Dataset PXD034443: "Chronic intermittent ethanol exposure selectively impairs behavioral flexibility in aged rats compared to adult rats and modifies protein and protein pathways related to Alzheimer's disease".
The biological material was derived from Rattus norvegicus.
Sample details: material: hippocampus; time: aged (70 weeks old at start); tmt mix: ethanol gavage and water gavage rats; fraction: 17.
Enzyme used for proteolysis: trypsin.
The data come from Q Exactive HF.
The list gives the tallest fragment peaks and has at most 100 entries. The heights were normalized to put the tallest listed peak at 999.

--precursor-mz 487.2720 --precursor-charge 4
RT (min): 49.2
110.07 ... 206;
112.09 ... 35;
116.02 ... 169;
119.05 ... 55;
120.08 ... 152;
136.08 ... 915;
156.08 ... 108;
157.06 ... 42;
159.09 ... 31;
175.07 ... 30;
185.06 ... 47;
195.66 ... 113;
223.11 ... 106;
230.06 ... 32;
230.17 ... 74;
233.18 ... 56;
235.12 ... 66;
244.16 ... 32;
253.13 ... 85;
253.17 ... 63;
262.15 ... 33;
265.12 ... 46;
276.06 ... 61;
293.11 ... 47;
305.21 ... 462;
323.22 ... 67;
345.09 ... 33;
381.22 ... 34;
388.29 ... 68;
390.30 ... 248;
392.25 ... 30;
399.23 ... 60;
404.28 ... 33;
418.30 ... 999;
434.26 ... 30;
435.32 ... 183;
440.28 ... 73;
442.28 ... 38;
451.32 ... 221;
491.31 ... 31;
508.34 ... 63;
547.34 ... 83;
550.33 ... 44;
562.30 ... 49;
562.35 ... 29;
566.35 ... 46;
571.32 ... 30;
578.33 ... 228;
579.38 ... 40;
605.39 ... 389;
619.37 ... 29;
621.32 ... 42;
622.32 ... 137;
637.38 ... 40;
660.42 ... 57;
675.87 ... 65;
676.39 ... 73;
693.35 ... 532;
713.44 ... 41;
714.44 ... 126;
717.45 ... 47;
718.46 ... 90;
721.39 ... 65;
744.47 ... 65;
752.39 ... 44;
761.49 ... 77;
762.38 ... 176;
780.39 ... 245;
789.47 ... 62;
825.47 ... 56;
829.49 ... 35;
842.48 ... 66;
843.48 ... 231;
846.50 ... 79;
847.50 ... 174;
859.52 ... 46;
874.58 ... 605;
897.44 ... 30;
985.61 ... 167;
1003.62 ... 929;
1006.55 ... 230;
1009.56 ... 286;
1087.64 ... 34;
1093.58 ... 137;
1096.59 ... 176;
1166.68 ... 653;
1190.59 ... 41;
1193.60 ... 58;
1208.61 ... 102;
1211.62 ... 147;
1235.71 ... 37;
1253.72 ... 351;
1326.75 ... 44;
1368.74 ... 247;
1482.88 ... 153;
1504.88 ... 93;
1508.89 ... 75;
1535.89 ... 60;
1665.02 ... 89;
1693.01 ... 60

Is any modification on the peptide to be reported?
Yes. Modification list: a TMTpro tag on the N-terminus, carbamidomethylation on C2 and a TMTpro tag on K11.

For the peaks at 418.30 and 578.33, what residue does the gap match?
Gap: 160.03 | Match: cysteine (C) with carbamidomethylation | Residue mass: 160.03

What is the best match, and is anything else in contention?
[+304.2071]-LC[+57.0215]DSYEIRPGK[+304.2071]
Estimated probability: 0.99

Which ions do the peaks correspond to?
- 112.09: Imm-R-NH3
- 136.08: Imm-Y
- 265.12: int YE-CO
- 276.06: int C[+57.0215]D
- 293.11: int YE
- 305.21: cleaved tag
- 381.22: int EIR-H2O
- 390.30: a1
- 399.23: int EIR
- 418.30: b1
- 451.32: y1
- 491.31: y2-NH3
- 508.34: y2
- 550.33: a2
- 562.30: int YEIR
- 578.33: b2
- 605.39: y3
- 675.87: y9-H2O++
- 693.35: b3
- 744.47: y4-NH3
- 752.39: a4
- 761.49: y4
- 762.38: b4-H2O
- 780.39: b4
- 874.58: y5
- 985.61: y6-H2O
- 1003.62: y6
- 1166.68: y7
- 1235.71: y8-H2O
- 1253.72: y8
- 1368.74: y9